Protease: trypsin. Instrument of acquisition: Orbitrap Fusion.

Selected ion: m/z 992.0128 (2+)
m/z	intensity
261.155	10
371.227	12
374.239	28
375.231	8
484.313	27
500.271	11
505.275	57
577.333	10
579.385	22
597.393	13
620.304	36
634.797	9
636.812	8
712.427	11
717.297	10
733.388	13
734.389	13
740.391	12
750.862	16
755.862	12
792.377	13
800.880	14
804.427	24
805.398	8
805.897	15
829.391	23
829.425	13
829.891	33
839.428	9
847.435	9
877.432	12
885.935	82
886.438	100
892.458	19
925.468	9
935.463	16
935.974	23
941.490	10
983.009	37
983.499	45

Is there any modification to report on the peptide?
Nope.

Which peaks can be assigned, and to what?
[(261.155, "y2 +NK"), (374.239, "y3 +I"), (505.275, "y4 +M"), (620.304, "y5 +D"), (733.388, "y6 +I"), (804.427, "y7 +A"), (941.490, "y8 +H"), (800.880, "y14^2+"), (829.391, "y15^2+ +G"), (885.935, "y16^2+ +I"), (935.463, "y17^2+ +V"), (484.313, "b5"), (597.393, "b6 +I"), (712.427, "b7 +D"), (805.398, "b15^2+"), (792.377, "y14-NH3^2+"), (877.432, "y16-NH3^2+"), (579.385, "b6-H2O"), (983.009, "p-H2O^2+"), (983.499, "p-NH3^2+"), (371.227, "int(VIGT)"), (805.897, "b15^2+ M+1"), (829.891, "y15^2+ M+1"), (886.438, "y16^2+ M+1")]

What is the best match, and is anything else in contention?
IVIGTIDSQDHAIDMINK, probability 99%